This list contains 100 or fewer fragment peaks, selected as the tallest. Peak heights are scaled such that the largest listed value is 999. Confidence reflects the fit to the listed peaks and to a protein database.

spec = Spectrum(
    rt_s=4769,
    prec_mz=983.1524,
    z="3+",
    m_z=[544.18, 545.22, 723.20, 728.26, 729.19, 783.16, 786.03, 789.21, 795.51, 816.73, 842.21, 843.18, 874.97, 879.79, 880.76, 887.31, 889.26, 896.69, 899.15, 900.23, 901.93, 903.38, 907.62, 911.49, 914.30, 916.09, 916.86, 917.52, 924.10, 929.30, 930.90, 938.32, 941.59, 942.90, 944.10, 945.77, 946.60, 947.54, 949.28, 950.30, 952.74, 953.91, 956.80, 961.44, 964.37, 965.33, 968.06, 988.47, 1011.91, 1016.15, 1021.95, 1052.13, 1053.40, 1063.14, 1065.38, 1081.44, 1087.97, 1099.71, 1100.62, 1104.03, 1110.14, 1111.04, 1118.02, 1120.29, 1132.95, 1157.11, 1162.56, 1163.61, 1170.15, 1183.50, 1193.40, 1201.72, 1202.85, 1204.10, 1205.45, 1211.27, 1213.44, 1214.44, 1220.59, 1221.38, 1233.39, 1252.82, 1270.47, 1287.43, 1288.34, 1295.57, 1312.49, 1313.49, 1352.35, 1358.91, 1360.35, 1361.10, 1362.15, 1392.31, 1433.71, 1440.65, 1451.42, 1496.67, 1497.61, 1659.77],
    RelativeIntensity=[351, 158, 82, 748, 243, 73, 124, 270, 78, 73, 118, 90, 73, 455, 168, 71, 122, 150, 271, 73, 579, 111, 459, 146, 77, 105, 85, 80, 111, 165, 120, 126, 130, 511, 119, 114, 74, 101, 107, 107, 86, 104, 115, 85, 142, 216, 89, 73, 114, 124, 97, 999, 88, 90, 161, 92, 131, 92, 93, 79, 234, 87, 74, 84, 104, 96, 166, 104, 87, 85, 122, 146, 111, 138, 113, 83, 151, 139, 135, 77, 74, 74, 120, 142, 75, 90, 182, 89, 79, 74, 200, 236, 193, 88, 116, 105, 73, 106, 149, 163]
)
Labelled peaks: 544.18 is y5, 728.26 is y7 +PS, 842.21 is y8 +N, 899.15 is y9 +G, 1287.43 is y13, 924.10 is y18^2, 1204.10 is y23^2, 887.31 is b8, 1213.44 is b11 +VNI, 1312.49 is b12 +V, 1496.67 is b14 +AL, 1659.77 is b15 +Y, 1110.14 is b21^2, 1295.57 is b12-17, 545.22 is y5 isotope, 729.19 is y7 isotope, 900.23 is y9 isotope, 1214.44 is b11 isotope, 1288.34 is y13 isotope, 1313.49 is b12 isotope
Interpretation: LIPDTPYSVNIVALYSDGEGNPSPSQGR selected as M+1 (80%) / LIPDTPYSVNIVALYSDGEGN(+0.98)PSPSQGR (5%)
Either deamidation, or the instrument picked a heavier isotope.

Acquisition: Proteins were subjected to digestion with trypsin. Tandem mass spectra were obtained by CID. Low-resolution MS/MS; allow 0.5 m/z on fragment masses.